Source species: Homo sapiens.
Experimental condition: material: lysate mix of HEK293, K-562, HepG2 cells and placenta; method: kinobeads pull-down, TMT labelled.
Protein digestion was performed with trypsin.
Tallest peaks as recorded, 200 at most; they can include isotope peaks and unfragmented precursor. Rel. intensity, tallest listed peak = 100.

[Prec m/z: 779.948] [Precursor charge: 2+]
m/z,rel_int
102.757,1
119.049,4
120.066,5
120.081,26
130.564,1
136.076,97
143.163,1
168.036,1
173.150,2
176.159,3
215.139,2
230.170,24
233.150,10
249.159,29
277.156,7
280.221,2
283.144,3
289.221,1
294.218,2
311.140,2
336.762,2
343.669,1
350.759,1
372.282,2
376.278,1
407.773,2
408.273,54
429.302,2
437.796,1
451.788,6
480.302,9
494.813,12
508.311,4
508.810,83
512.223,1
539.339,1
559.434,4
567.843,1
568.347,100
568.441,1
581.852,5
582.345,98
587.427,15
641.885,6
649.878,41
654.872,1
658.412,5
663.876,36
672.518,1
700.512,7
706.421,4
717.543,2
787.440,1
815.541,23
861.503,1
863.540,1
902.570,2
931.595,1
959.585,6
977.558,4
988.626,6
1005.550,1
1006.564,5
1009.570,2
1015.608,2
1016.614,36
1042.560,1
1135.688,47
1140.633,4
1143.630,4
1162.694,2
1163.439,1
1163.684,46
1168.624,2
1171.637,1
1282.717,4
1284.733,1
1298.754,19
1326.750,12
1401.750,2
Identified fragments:
y1	120.066
F immonium	120.081
Y immonium	136.076
y2-H2O	215.139
cleaved tag	230.170
y2	233.150
int(YI-CO)	249.159
int(YI)	277.156
int(FY-CO)	283.144
int(FY)	311.140
b5²⁺	480.302
b6²⁺	508.810
a1	559.434
b7²⁺	582.345
b1	587.427
b8-H2O²⁺	654.872
b8²⁺	663.876
a2	672.518
b2	700.512
b3	815.541
b4	902.570
a5	931.595
b5	959.585
b6	1016.614
a7	1135.688
b7	1163.684
a8	1298.754
b8	1326.750
Top candidate: (+229.16)-K(+229.16)LDSGGFYIT
How sure: 99%
Modified residues: a TMT 6/10/11-plex tag on the N-terminus and a TMT 6/10/11-plex tag on K1
Calculated monoisotopic mass: 1557.8808 Da
Share of listed intensity explained: 67%
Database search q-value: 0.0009
Protein's organism: Homo sapiens
Residues the ladder does not order: none